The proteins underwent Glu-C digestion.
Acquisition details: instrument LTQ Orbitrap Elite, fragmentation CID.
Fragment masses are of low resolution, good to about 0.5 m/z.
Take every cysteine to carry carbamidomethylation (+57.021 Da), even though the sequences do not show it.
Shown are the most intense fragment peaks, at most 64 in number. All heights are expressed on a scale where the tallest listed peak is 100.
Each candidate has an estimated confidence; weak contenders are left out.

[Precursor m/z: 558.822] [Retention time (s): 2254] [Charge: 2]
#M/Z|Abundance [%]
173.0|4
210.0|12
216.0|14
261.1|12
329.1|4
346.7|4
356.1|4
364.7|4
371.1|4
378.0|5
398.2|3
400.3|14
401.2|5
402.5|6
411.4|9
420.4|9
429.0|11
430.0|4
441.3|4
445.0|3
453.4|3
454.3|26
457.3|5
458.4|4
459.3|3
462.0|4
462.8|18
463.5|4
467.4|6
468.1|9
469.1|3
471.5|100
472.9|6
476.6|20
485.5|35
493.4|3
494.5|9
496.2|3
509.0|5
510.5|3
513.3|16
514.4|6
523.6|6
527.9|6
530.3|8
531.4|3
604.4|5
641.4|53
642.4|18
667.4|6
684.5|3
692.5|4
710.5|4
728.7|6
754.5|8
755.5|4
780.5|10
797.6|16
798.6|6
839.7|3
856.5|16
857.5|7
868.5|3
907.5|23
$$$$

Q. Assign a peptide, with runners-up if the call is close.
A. TAARIKSQIE (confidence 99%)

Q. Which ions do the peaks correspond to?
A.
ion	m/z
y2	261.1
y3-H2O	371.1
b4	400.3
b4 13C	401.2
b9++	485.5
b5-NH3	496.2
b5	513.3
b5 13C	514.4
y5	604.4
b6	641.4
b6 13C	642.4
b7-H2O	710.5
b8	856.5
b8 13C	857.5